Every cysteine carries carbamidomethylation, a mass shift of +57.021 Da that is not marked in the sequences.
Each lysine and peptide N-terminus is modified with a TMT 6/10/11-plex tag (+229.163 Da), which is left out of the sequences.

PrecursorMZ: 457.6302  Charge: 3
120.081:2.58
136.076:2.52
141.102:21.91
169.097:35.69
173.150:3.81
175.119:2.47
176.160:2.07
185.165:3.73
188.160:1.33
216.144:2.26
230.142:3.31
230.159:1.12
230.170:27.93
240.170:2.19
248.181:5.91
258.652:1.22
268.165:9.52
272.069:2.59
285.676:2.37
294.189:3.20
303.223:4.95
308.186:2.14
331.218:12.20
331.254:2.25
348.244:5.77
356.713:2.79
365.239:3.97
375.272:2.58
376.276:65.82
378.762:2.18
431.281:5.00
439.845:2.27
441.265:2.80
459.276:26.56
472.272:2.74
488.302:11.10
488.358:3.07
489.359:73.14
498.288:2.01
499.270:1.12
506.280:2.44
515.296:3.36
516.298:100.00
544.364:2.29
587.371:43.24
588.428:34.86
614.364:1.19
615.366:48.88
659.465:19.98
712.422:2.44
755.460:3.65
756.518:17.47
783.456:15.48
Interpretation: TQGVPAVLK
Estimated probability: 99%
Theoretical neutral mass: 1369.8699 Da; Precursor mass error: -0.8 ppm; Intensity explained: 88%; Backbone bonds with an ion: 8 of 8; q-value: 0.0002; Species: Homo sapiens; Measured neutral mass: 1369.869 Da; Order not shown by the fragments: none
Interpreted peaks:
141.102  PA-CO internal
169.097  PA internal
230.170  intact tag
268.165  VPA internal
303.223  a1
331.218  b1
376.276  y1
378.762  y5 2+
431.281  a2
441.265  b2-H2O
459.276  b2
488.302  a3
489.359  y2
498.288  b3-H2O
499.270  b3-NH3
516.298  b3
587.371  a4
588.428  y3
615.366  b4
659.465  y4
712.422  b5
755.460  a6
756.518  y5
783.456  b6

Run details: Organism: Homo sapiens. Conditions of this sample: material: lung tissue; clinical group: never-smoker lung adenocarcinoma without EGFR or ALK alteration; extract: tryptic peptides, high-pH reversed-phase fraction, global proteome; fraction: 13. Protease for the digest: trypsin. Data were collected with HCD fragmentation on Q Exactive.